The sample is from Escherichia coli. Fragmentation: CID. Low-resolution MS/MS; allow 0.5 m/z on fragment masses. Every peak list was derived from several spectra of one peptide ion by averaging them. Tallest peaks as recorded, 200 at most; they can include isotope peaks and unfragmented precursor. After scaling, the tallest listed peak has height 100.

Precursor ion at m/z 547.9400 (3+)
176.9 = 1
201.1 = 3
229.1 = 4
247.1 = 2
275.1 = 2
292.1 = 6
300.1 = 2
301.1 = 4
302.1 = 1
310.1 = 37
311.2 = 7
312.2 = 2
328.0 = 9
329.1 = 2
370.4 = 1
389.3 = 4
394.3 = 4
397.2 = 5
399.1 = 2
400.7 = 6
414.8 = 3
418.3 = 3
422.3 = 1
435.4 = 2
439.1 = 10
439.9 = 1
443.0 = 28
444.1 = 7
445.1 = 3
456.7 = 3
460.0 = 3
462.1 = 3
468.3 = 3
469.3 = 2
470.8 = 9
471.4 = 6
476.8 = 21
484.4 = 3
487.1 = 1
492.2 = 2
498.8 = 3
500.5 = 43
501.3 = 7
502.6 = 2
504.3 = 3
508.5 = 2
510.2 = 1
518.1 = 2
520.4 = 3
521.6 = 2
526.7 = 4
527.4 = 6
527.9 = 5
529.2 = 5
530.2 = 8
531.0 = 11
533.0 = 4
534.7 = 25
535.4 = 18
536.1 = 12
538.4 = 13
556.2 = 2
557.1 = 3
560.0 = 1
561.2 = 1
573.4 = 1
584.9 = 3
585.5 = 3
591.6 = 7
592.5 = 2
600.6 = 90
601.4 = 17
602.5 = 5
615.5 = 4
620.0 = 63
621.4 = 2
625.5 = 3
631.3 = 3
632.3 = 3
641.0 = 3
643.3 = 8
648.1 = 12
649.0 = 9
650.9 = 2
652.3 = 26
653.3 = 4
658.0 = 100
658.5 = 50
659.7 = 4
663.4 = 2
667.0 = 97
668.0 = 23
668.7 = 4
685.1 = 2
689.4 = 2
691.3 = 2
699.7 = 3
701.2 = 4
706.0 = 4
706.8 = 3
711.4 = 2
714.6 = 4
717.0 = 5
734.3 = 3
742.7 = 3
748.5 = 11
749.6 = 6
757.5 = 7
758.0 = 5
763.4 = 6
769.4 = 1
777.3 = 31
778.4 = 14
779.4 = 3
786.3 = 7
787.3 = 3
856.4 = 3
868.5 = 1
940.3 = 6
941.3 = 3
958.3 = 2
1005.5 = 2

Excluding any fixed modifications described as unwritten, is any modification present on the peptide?
Yes. The peptide carries the following: cyclised carbamidomethylation on C1.

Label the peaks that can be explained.
y2+ (310.1); y3+ (439.1); y6+ (786.3); y10++ (600.6); y11++ (658.0); b3+ (328.0); b4+ (443.0); b5+ (556.2); b6+ (643.3); b8+ (856.4); b12++ (667.0); b13++ (748.5); y9-H2O++ (534.7); y8++ or y13+++ (500.5); b4+ iso1 (444.1); y6+ iso1 (787.3)

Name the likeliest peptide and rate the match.
1) C[+39.9949]ALDISGRPHLEYK | high, 99%

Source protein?
Histidine biosynthesis bifunctional protein HisB (hisB, P06987), residues 269 to 282.

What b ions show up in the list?
b3, b4, b5, b6, b8, b12 and b13.